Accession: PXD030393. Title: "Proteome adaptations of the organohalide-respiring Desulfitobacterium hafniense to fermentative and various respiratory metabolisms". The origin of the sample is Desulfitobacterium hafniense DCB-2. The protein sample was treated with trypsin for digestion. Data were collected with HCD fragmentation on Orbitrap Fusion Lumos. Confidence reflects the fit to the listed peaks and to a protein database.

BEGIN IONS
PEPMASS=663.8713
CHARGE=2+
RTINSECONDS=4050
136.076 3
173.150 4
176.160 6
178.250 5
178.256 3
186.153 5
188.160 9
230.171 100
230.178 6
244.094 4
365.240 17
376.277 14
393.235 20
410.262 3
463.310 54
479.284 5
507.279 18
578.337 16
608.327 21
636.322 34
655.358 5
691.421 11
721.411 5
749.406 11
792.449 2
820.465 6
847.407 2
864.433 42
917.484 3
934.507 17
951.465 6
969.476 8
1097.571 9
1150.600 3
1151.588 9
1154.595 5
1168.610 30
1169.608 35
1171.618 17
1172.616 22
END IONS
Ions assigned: 376.28 = y1 +K(tmt) | 463.31 = y2 +S | 578.34 = y3 +D | 691.42 = y4 +L | 820.47 = y5 +E | 934.51 = y6 +N | 393.24 = b1 +(tmt)-Y | 507.28 = b2 +N | 636.32 = b3 +E | 749.41 = b4 +L | 864.43 = b5 +D | 951.47 = b6 +S | 917.48 = y6-NH3 | 847.41 = b5-NH3 | 365.24 = a1 | 479.28 = a2 | 608.33 = a3 | 721.41 = a4 | 655.36 = precursor-NH3²⁺ | 244.09 = internal NE | 136.08 = imm Y | 230.17 = tag ion
Putative IDs:
* (tmt)-YNELDSK(tmt) (0.99)
Precursor error: +3.6 ppm; Intensity explained: 70%; Backbone bonds with an ion: 6 of 6; Source protein: Cell shape-determining protein MreC (Dhaf_4350, B8FVF3); Location: 104-110; Measured neutral mass: 1325.728 Da